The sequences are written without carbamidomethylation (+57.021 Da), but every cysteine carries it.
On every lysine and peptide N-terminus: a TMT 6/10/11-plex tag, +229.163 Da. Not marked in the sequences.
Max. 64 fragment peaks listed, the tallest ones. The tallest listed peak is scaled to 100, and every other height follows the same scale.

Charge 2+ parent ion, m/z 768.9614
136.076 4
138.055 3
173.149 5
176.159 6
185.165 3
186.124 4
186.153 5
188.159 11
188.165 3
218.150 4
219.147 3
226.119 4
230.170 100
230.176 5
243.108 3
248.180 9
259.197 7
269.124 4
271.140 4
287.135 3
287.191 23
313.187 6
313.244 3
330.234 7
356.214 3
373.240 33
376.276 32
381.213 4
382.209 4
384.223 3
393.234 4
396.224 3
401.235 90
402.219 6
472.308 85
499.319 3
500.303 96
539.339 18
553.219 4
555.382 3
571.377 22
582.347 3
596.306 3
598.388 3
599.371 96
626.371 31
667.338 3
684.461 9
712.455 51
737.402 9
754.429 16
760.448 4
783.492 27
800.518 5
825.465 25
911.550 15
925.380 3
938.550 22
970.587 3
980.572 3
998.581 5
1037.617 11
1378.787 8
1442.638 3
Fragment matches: 376.276 (y1), 539.339 (y2), 626.371 (y3), 754.429 (y4), 825.465 (y5), 938.550 (y6), 1037.617 (y7), 287.191 (b1), 401.235 (b2), 500.303 (b3), 599.371 (b4), 712.455 (b5), 783.492 (b6), 911.550 (b7), 998.581 (b8), 737.402 (y4-NH3), 582.347 (b4-NH3), 980.572 (b8-H2O), 259.197 (a1), 373.240 (a2), 472.308 (a3), 571.377 (a4), 684.461 (a5), 970.587 (a8), 760.448 (precursor-NH3++), 269.124 (int. AQS-H2O), 287.135 (int. AQS), 313.187 (int. NVV), 136.076 (immonium Y), 230.170 (whole tag)
Putative IDs:
* GNVVLAQSYK (prob. 0.99)
Modified residues: only the fixed ones | Molecular formula: C64[13C]8H119N15[15N]2O19 | Calculated monoisotopic mass: 1535.9077 Da | Error: +0.3 ppm | Bond coverage: 9 of 9 | From protein: Similar to aldo-keto reductase family 1, member C12 (Predicted) (Akr1c19, A6JLP3) | Location: 264-273 | Taxon: Rattus norvegicus | Precursor neutral mass: 1535.908 Da

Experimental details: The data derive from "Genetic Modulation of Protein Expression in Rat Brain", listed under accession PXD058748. The analysed material came from Rattus norvegicus. Experimental condition: material: whole brain. Digest: trypsin. The instrument was Orbitrap Fusion, and the fragmentation method was HCD.